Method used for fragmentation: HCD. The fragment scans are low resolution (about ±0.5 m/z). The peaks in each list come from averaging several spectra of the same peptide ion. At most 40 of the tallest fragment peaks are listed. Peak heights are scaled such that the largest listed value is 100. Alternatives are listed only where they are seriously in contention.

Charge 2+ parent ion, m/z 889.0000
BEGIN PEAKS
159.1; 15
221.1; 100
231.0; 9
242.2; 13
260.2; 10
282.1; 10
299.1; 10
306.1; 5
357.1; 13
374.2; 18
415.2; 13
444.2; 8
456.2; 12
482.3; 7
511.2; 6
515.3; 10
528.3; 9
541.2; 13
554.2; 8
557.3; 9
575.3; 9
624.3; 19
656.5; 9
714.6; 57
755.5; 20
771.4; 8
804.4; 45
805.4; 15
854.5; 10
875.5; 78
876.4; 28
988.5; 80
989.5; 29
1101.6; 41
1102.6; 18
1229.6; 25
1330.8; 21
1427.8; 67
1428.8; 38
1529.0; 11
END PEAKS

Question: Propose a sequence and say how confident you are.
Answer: TFTPTQLLAMVLSNLK
Assignment confidence: firm, 99%

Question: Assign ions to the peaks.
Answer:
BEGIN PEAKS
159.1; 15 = ?
221.1; 100 = a2
231.0; 9 = b2-H2O
242.2; 13 = y2-H2O
260.2; 10 = y2
282.1; 10 = ?
299.1; 10 = ?
306.1; 5 = ?
357.1; 13 = y3-NH3
374.2; 18 = y3
415.2; 13 = ?
444.2; 8 = y4-NH3
456.2; 12 = ?
482.3; 7 = ?
511.2; 6 = ?
515.3; 10 = ?
528.3; 9 = ?
541.2; 13 = ?
554.2; 8 = ?
557.3; 9 = y5-NH3
575.3; 9 = ?
624.3; 19 = ?
656.5; 9 = ?
714.6; 57 = y13^2
755.5; 20 = ?
771.4; 8 = b7-H2O
804.4; 45 = y7
805.4; 15 = y7+i
854.5; 10 = ?
875.5; 78 = y8
876.4; 28 = y8+i
988.5; 80 = y9
989.5; 29 = y9+i
1101.6; 41 = y10
1102.6; 18 = y10+i
1229.6; 25 = y11
1330.8; 21 = y12
1427.8; 67 = y13
1428.8; 38 = y13+i
1529.0; 11 = y14
END PEAKS

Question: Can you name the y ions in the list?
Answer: y2, y3, y7, y8, y9, y10, y11, y12, y13 and y14.

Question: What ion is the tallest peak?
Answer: That peak, m/z 221.1, is a2: the first 2 residues (TF), charge 1+, minus CO.

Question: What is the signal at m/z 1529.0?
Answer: It is y14 at m/z 1529.0: the last 14 residues (TPTQLLAMVLSNLK), charge 1+.